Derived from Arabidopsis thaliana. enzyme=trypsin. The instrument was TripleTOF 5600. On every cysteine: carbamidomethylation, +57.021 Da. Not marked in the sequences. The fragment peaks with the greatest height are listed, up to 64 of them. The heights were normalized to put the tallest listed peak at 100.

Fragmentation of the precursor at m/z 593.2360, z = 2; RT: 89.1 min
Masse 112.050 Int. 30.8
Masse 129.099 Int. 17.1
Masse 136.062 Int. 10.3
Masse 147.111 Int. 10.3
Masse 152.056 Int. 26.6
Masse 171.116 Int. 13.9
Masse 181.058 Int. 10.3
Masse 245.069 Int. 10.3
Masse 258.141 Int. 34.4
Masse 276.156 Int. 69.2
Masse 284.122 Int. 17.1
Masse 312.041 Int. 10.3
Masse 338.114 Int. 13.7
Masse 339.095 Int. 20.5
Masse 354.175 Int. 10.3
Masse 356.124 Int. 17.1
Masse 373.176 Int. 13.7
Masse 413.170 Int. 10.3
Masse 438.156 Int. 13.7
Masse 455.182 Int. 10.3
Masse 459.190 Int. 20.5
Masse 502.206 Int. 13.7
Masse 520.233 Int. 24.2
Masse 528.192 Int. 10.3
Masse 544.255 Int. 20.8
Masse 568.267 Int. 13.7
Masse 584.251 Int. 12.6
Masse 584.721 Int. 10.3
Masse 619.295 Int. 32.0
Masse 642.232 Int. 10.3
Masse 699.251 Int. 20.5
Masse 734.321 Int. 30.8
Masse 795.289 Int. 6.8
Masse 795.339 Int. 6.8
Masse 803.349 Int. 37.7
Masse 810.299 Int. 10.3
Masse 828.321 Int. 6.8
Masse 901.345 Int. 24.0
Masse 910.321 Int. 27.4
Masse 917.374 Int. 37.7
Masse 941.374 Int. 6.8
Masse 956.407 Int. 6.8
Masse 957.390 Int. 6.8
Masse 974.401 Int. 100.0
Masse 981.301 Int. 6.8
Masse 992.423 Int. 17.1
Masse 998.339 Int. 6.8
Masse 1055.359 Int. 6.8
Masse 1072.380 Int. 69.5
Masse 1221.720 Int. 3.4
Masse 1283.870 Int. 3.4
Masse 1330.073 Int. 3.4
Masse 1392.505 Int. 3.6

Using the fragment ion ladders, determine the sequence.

Since the precursor at m/z 593.2360 has charge 2+, its neutral mass is 1184.457 Da.

y ladder from the C-terminus, baseline water + proton = 19.018:
y1 147.111: +128.093 = K
y2 276.156: +129.045 = E
y4 520.233: +244.077 = a gap that fits D + E, or M(+15.99) + P (order open)
y5 619.295: +99.062 = V
y6 734.321: +115.026 = D
y(n) 1072.380: +338.059 = residues not identified by this step
Taking the last y ion from MH+ leaves 113.08 = L/I

b series, read from the N-terminus, beginning at a proton (1.007):
b2 171.116: +170.109 = a gap that fits A + V, or G + L/I (order open)
b(n) 795.289: +624.173 = residues not identified by this step
b(n) 910.321: +115.032 = D
End of the b ladder to MH+ - H2O: 257.13 = a gap that fits A + W, or E + K, or R + T (order open)

Between the cleavages of b 171.116 and y 1072.380, by the precursor mass: 57.02 = G
Between the cleavages of b 171.116 and y 734.321, by the precursor mass: 281.03 = residues not identified by this step
Between the cleavages of b 795.289 and y 520.233, by the precursor mass: 129.05 = E

These singly charged ions give only part of the sequence: LG[gap 281.03]DVEDEK. Each L may be isoleucine.

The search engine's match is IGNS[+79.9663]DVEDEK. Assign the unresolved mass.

281.03 Da is NS[+79.9663], whose residues add up to 281.041.
Its calculated mass is 1184.460 Da, and the precursor gives 1184.457.

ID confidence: 99%
Fragment ions: y1 = 147.111, b2 = 171.116, y2-H2O = 258.141, y2 = 276.156, b4-H3PO4 = 354.175, y3-H2O = 373.176, y8-H3PO4²⁺ = 459.190, y4-H2O = 502.206, y4 = 520.233, y9-NH3²⁺ = 528.192, p-H3PO4²⁺ = 544.255, b6-H3PO4 = 568.267, p-NH3²⁺ = 584.721, y5 = 619.295, y6 = 734.321, b7 = 795.289, y7-H3PO4 = 803.349, b8 = 910.321, y8-H3PO4 = 917.374, b9-H3PO4 = 941.374, y9-H3PO4 = 974.401, y8-NH3 = 998.339, y9-NH3 = 1055.359, y9 = 1072.380